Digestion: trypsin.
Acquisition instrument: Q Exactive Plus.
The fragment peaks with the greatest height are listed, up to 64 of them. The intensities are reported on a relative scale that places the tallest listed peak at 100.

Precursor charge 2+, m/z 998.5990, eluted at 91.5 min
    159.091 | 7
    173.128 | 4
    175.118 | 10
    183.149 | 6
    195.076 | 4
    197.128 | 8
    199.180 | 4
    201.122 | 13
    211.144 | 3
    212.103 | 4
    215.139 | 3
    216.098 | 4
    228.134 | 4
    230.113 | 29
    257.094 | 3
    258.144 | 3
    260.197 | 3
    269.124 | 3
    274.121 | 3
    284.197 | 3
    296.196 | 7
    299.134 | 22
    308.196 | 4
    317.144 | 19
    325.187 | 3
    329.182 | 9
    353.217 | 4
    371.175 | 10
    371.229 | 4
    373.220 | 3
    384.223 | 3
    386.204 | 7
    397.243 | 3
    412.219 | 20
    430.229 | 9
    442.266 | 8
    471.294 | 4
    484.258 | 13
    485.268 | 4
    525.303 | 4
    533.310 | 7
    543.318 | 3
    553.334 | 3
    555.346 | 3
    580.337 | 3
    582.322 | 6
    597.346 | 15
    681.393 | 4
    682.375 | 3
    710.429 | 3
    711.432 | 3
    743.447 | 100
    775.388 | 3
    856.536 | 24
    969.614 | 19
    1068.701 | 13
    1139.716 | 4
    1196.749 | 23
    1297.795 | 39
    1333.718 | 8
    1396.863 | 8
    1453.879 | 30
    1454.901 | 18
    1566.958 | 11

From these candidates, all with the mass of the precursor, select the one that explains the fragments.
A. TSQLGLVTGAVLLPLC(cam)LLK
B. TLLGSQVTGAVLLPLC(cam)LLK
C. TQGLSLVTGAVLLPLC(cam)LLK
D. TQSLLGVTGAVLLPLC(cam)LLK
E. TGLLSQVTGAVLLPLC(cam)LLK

The peptide is TQSLLGVTGAVLLPLC(cam)LLK (D). Count of matched b and y ions: 13 for A, 11 for B, 11 for C, 16 for D and 10 for E.

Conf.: 99%
Peak assignments: 173.13 is int SL-CO, 183.15 is int LP-CO, 201.12 is int SL, 211.14 is int LP, 212.10 is b2-H2O, 216.10 is int QS, 228.13 is int GAV, 230.11 is b2, 258.14 is int GVT, 260.20 is y2, 274.12 is int LC(cam), 284.20 is int LLG, 299.13 is b3-H2O, 317.14 is b3, 329.18 is int QSL, 371.18 is int PLC(cam), 371.23 is int SLLG, 412.22 is b4-H2O, 430.23 is b4, 442.27 is int QSLL, 484.26 is int LPLC(cam), 525.30 is b5-H2O, 533.31 is y4, 543.32 is b5, 582.32 is b6-H2O, 597.35 is int PLC(cam)LL, 681.39 is b7-H2O, 682.38 is b7-NH3, 743.45 is y6, 856.54 is y7, 969.61 is y8, 1068.70 is y9, 1139.72 is y10, 1196.75 is y11, 1297.80 is y12, 1396.86 is y13, 1453.88 is y14, 1566.96 is y15